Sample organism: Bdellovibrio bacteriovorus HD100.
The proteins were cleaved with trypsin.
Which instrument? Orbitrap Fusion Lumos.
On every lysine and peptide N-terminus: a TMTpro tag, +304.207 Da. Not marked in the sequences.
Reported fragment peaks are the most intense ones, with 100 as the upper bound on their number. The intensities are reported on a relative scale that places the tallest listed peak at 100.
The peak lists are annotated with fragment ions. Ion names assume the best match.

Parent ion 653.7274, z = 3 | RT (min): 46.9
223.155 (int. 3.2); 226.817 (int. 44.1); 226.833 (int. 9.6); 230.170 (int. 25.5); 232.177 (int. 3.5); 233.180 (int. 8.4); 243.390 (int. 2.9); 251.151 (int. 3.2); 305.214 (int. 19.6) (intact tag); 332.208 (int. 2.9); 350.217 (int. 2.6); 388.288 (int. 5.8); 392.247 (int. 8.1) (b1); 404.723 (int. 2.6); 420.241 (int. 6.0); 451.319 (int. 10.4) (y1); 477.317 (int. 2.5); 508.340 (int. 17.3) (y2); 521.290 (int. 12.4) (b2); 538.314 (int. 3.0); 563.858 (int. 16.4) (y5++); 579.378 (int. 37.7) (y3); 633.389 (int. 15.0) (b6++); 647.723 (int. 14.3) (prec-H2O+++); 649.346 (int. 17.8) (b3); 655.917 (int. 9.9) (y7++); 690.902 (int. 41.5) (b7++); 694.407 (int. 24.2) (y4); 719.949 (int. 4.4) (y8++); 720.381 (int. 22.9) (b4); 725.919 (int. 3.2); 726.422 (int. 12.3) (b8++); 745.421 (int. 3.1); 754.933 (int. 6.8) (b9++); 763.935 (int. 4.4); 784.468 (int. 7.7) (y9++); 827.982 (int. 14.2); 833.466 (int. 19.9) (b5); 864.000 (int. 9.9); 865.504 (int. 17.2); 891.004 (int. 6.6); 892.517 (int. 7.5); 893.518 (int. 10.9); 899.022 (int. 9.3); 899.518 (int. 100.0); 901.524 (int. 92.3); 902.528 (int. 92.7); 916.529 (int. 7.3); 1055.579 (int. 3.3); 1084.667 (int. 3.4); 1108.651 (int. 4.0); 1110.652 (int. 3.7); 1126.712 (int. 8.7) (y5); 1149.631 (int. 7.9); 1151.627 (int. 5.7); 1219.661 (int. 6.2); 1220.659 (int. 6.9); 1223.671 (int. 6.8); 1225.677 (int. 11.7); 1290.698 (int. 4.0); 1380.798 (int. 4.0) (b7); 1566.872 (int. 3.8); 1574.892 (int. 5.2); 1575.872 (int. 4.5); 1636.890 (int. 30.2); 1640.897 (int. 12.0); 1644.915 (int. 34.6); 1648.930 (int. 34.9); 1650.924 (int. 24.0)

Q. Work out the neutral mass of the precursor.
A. The calculation (m/z − 1.00728) × 3 returns 1958.160 Da.

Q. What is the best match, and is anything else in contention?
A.
- SEQAIKDAGK - almost certain

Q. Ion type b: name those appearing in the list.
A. b1, b2, b3, b4, b5, b6, b7, b8 and b9.

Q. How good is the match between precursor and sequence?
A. m/z calculated: 653.7279. Resulting error: -0.7 ppm.

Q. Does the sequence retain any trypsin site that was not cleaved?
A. 1: after K6.